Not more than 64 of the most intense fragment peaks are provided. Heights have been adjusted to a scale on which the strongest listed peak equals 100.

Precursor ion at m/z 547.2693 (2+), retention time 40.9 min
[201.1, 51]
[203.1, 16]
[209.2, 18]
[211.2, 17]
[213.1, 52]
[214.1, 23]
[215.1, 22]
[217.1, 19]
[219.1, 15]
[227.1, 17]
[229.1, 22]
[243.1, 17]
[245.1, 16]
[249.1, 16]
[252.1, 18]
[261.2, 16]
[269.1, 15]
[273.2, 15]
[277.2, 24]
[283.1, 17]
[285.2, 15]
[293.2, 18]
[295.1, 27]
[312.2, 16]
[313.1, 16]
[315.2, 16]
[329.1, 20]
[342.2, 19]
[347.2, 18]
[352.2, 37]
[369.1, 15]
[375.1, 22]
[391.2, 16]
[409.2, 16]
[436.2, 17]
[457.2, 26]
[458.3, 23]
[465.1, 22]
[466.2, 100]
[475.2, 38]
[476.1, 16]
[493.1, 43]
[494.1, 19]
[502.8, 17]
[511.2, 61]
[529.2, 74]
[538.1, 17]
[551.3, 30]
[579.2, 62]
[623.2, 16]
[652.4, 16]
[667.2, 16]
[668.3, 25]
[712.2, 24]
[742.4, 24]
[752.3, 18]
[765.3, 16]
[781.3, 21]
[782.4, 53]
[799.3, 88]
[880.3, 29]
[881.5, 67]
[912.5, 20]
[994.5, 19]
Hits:
  VTAGEGM(ox)GSLR [probable, 90%]
Modifications: oxidation on M7 | Formula: C43H76N14O17S | Calculated monoisotopic mass: 1092.5234 Da | Matched intensity: 12% | From protein: Cadherin-related family member 3 (CDHR3, Q6ZTQ4) | Residues: 824-834 | Species: Homo sapiens | Neutral mass: 1092.524 Da | Order not shown by the fragments: A3-G4, E5-G6, M7-G8, S9-R11
Ion assignments:
- b2, 201.1
- b4, 329.1
- y3, 375.1
- prec-H2O 2+, 538.1
- y5, 579.2
- y7, 765.3
- y10, 994.5

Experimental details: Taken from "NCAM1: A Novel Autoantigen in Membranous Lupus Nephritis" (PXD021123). The sample is from Homo sapiens. FFPE glomeruli laser-microdissected, or frozen biopsy lysate IgG captured on protein G beads; FASP, trypsin digestion, C18 desalting; nanoLC (CSH C18, 60 min) on Orbitrap Fusion Lumos, DDA with HCD and ion-trap MS/MS. Digestion enzyme: trypsin. The peptides were measured on Orbitrap Fusion Lumos. Fragment tolerance: 0.5 m/z.